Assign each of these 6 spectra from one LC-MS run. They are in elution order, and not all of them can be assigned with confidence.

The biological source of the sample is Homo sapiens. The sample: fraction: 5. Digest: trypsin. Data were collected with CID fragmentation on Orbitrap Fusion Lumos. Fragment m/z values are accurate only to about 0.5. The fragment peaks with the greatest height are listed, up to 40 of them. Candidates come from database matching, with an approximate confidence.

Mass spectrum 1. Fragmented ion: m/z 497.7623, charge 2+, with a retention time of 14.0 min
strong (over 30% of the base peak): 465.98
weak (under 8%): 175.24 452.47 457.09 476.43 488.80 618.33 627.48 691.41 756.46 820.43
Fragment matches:
| m/z | ion |
|---|---|
| 820.43 | b6 |
| 488.80 | p-18(2+) |
| 175.24 | y1 |
| 691.41 | b5 |
Assignment: (tmt)-M(ox)GSGIER (85%)
Theoretical neutral mass: 993.5116 Da
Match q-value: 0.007
From protein: Heterogeneous nuclear ribonucleoprotein M (HNRNPM, P52272)
Observed mass: 993.510 Da

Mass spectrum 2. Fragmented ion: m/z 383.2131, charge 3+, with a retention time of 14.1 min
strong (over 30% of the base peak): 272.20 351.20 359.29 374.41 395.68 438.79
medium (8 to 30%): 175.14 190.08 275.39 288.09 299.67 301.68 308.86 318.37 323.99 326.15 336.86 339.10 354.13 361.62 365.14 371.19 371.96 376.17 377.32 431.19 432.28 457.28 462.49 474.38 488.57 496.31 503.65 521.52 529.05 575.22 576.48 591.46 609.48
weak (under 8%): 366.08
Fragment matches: none made
Assignment: unidentified
Observed mass: 1146.617 Da

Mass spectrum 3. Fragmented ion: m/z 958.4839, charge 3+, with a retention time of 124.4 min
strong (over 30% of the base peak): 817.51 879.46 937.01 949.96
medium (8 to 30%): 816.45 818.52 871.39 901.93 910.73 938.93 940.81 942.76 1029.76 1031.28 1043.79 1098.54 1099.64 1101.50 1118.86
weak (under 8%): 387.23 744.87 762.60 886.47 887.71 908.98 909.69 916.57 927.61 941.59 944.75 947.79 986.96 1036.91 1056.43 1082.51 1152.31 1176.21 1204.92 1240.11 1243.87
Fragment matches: none made
Assignment: none found
Observed mass: 2872.430 Da

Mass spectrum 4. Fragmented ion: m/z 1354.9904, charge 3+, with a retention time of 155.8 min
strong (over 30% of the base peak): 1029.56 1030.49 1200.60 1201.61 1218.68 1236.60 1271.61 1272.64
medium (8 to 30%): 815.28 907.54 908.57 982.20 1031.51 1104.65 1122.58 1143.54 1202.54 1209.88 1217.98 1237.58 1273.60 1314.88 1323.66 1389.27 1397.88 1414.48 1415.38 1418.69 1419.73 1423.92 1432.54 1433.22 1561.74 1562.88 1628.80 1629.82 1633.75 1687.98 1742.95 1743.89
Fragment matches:
| m/z | ion |
|---|---|
| 1029.56 | y8 |
| 1200.60 | y10 |
| 1030.49 | y8 M+1 |
| 1201.61 | y10 M+1 |
| 1271.61 | y11 |
| 1236.60 | b9 |
| 1272.64 | y11 M+1 |
| 1418.69 | y12 |
| 1237.58 | b9 M+1 |
| 1628.80 | y14 |
| 1629.82 | y14 M+1 |
| 907.54 | b6 |
| 1122.58 | b8 |
| 1419.73 | y12 M+1 |
| 1217.98 | b20(2+) |
| 1432.54 | b24(2+) |
| 1561.74 | b12 |
| 1143.54 | y9 |
| 1742.95 | y15 or y31(2+) |
| 1414.48 | y25(2+) |
| 1562.88 | b12 M+1 |
| 908.57 | b6 M+1 |
Assignment: (tmt)-SMMQSLSQNPDLAAQMMLNNPLFAGNPQLQEQMR (90%)
Theoretical neutral mass: 4061.9457 Da
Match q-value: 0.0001
From protein: Ubiquilin-1 (UBQLN1, Q9UMX0)
Observed mass: 4061.949 Da

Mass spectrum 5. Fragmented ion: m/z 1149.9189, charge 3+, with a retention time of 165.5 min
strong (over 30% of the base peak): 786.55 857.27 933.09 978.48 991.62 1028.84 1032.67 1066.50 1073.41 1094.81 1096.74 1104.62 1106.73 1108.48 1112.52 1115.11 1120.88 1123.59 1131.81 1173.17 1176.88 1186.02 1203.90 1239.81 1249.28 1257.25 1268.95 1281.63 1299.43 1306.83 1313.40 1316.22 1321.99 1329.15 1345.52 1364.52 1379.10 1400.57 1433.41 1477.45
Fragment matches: none made
Assignment: unknown
Observed mass: 3446.735 Da

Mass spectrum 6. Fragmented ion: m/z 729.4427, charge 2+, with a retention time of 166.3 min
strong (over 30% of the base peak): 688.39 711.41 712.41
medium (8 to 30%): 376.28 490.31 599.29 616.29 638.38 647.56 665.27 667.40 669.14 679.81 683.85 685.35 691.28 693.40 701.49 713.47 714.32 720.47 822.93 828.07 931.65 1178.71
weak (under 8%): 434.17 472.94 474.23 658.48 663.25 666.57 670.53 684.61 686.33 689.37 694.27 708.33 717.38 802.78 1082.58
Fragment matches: none made
Assignment: unknown
Observed mass: 1456.871 Da